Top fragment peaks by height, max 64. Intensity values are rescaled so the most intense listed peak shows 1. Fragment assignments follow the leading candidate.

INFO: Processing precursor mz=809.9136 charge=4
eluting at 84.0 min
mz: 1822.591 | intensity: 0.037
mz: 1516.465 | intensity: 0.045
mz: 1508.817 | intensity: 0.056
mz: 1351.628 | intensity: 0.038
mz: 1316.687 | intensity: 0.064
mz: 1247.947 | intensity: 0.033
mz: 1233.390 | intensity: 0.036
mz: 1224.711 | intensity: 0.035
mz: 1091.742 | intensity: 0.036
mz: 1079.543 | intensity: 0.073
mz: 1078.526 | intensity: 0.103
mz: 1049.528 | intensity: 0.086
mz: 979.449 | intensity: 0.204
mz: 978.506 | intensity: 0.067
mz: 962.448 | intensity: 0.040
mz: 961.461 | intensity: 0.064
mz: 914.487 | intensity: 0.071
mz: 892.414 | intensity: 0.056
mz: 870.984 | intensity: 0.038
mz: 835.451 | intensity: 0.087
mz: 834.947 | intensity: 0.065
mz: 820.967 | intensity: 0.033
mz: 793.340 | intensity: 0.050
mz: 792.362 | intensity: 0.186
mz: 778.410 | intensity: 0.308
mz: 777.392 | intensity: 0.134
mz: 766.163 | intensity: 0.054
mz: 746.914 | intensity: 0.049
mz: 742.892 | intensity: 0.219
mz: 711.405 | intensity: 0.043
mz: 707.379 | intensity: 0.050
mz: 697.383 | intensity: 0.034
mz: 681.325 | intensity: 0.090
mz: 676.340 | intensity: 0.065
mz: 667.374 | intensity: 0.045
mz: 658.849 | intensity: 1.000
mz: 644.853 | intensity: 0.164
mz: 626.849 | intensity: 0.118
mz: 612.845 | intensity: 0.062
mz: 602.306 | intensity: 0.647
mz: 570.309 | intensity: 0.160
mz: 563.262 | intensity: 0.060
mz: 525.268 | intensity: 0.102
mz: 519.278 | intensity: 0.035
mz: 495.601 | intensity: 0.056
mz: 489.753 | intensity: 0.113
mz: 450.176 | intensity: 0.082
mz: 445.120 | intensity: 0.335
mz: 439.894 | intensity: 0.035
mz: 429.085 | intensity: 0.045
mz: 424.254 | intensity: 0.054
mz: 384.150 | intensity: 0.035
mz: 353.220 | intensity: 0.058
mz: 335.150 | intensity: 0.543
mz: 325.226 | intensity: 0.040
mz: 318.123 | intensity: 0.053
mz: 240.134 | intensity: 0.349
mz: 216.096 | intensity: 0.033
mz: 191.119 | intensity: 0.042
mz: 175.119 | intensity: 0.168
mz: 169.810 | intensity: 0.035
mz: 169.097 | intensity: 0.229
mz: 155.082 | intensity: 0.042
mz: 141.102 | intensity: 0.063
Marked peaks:
- y1, 175.119
- y2, 335.150
- y3, 450.176
- y4, 563.262
- y5, 676.340
- y6, 777.392
- y7, 892.414
- y8, 979.449
- y9, 1078.526
- b6, 978.506
- b6 2+, 489.753
- b7, 1049.528
- b7 2+, 525.268
- b9 2+, 602.306
- b10, 1316.687
- b10 2+, 658.849
- b11 2+, 707.379
- b12 2+, 742.892
- b13 2+, 778.410
- b14 2+, 834.947
- y2-NH3, 318.123
- b6-CH4SO, 914.487
- b6-NH3, 961.461
- precursor 3+, 1079.543
- int(AP-CO), 141.102
- int(PG), 155.082
- int(AP), 169.097
- int(SQ), 216.096
- int(PAA), 240.134
- int(IPAA), 353.220
- int(PAALA), 424.254
- b14 2+ M+1, 835.451
- b6-NH3 M+1, 962.448
Best candidate: (+304.21)-RM(+15.99)PGTDAPGIPAALAFGSQVSDTLLDC(+57.02)R
Match probability: 0.99
Modified residues: an iTRAQ 8-plex tag on the N-terminus, oxidation on M2 and carbamidomethylation on C27
Molecular formula: C131[13C]7H226N39[15N]O45S2
Monoisotopic mass: 3235.6272 Da
Error: -0.6 ppm
Matched intensity: 72%
Cleavages seen: 17 of 27

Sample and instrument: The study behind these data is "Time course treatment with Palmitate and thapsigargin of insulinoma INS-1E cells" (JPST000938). Organism of origin: Rattus rattus. The sample: material: INS-1E insulinoma cells; strain: INS-1E. Proteolytic enzyme: trypsin. Data were collected with HCD fragmentation on LTQ Orbitrap Velos.